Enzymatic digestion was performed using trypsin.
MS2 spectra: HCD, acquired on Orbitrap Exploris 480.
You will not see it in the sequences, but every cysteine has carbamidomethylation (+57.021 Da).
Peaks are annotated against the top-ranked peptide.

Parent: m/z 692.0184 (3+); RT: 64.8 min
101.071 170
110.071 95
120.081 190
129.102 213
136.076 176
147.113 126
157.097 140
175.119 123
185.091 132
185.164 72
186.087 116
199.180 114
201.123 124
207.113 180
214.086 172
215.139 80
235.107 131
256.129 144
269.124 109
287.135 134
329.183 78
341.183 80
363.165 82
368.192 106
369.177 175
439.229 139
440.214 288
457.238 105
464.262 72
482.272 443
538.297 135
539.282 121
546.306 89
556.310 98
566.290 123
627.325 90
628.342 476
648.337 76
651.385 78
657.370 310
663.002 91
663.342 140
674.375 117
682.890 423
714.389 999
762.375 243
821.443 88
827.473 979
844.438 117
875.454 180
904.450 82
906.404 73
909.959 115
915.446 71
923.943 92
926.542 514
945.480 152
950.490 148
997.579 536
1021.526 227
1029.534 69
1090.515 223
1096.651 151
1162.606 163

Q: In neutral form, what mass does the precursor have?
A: Mass (neutral) 2073.033 Da, computed as (m/z − 1.00728) × 3.

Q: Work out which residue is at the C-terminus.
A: It is arginine (R).

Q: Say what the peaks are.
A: 101.071 -> imm. Q, 110.071 -> imm. H, 120.081 -> imm. F, 157.097 -> a2, 175.119 -> y1, 185.091 -> b2, 256.129 -> b3, 538.297 -> y9^2, 648.337 -> y5, 762.375 -> y6, 844.438 -> y14^2, 875.454 -> y7, 909.959 -> y15^2, 945.480 -> y16^2, 1162.606 -> y10

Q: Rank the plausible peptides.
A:
- SPAMFQHISTVINDETKR, 99%
Likely interfering peptide: QGTVAVIGPLGNTR/2 at m/z 691.89, with 186.087 -> b2, 287.135 -> b3, 457.238 -> b5, 556.310 -> b6, 657.370 -> y6, 714.389 -> y7, 827.473 -> y8, 926.542 -> y9, 997.579 -> y10, 1096.651 -> y11